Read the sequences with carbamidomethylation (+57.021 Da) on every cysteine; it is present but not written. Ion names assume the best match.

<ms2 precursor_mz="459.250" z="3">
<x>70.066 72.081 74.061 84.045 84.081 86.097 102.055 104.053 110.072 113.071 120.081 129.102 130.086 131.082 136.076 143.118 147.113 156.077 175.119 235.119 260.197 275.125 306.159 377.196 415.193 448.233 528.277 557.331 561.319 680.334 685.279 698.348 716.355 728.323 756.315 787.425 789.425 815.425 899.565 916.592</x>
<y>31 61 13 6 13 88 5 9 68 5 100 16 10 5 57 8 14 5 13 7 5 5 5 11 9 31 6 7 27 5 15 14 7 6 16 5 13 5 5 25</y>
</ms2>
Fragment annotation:
175.119 → y1 +R
306.159 → y2 +M
377.196 → y3 +A
448.233 → y4 +A
561.319 → y5 +L
415.193 → b3 +REE
528.277 → b4 +I
716.355 → b6 +TS
815.425 → b7 +V
698.348 → b6-H2O
787.425 → a7
72.081 → imm(V)
74.061 → imm(T)
84.045 → imm(E-H2O)
86.097 → imm(L/I)
102.055 → imm(E)
104.053 → imm(M)
Proposed peptides:
- REEITSVLAAMR, probability 0.99
Molecular formula: C57H102N18O19S
Calculated mass: 1374.7289 Da
Explained intensity: 42%
Bond coverage: 8 of 11
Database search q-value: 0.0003
Measured neutral mass: 1374.728 Da
Residues the ladder does not order: R1-E3, T5-S6

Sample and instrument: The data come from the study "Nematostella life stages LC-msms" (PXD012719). The sample was sourced from Nematostella vectensis. The digest was prepared with trypsin. Instrument used: Q Exactive. These are deconvoluted peaks, so an ion of higher charge, the precursor included, can appear at its 1+ m/z.